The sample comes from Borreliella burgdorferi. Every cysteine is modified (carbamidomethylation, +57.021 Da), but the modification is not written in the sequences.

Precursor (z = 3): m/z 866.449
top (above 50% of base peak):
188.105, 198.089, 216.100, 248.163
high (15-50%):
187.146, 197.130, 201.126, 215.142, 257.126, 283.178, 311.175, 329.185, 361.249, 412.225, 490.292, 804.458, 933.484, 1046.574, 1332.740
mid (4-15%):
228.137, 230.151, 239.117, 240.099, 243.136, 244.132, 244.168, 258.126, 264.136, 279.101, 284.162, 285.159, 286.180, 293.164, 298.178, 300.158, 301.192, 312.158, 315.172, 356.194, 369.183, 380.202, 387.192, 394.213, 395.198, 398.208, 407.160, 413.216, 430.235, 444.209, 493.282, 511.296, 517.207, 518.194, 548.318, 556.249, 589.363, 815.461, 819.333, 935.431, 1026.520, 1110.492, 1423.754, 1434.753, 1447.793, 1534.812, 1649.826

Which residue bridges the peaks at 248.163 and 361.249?
Measured gap 113.086 versus residue mass 113.084: a match to leucine or isoleucine (L/I).

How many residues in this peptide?
It has 24 residues.

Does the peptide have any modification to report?
Reportable modification: yes; deamidation on N11.

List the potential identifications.
NTITVQQYDSN(+0.98)GTKLEGSAVEITK - 95%

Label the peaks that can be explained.
- 187.146: TI-CO internal
- 188.105: a2
- 197.130: TI-H2O internal
- 198.089: b2-H2O
- 201.126: TV internal
- 215.142: TI internal
- 216.100: b2
- 228.137: VQ internal
- 230.151: y2-H2O
- 243.136: LE internal
- 248.163: y2
- 257.126: QQ internal
- 258.126: QQ internal M+1
- 279.101: YD internal
- 286.180: y5-H2O^2
- 300.158: LEG internal
- 301.192: a3
- 311.175: b3-H2O
- 312.158: b3-NH3
- 315.172: GSAV internal
- 329.185: b3
- 356.194: VQQ internal
- 361.249: y3
- 387.192: LEGS internal
- 394.213: y8-NH3^2
- 407.160: QYD internal
- 412.225: b4-H2O
- 430.235: b4
- 490.292: y4
- 511.296: b5-H2O
- 589.363: y5
- 804.458: y8
- 933.484: y9
- 1046.574: y10
- 1332.740: y13
- 1447.793: y14
- 1534.812: y15
- 1649.826: y16

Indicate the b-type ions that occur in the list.
b2, b3 and b4.

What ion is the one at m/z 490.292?
That peak, m/z 490.292, is y4: the last 4 residues (EITK), charge 1+.

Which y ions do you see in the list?
y2, y3, y4, y5, y8, y9, y10, y13, y14, y15 and y16.